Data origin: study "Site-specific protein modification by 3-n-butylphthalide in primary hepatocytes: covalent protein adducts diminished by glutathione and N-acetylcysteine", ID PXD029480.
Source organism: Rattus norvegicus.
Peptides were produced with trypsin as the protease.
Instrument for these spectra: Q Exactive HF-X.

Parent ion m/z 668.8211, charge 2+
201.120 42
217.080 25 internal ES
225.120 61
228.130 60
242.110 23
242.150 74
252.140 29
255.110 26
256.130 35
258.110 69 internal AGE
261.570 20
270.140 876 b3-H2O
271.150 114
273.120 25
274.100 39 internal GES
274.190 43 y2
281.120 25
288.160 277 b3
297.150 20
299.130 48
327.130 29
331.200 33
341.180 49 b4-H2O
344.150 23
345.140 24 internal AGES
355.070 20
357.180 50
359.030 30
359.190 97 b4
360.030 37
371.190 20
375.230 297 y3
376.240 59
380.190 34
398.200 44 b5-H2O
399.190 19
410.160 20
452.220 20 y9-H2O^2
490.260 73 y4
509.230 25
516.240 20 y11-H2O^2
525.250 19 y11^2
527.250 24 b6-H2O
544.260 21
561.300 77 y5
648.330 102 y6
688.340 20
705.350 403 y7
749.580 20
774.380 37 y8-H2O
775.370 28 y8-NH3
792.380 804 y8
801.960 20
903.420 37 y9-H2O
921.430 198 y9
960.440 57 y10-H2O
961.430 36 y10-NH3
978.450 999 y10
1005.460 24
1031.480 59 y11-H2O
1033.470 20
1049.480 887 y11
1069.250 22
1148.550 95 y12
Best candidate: STVAGESGSADTVR
ID confidence: confident
Theoretical neutral mass: 1335.6266 Da; Mass error: +0.8 ppm; Explained intensity: 84%; Bonds covered: 11 of 13; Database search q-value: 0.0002; Cleavage: one end was not made by the enzyme; Order not shown by the fragments: S1-T2, V13-R14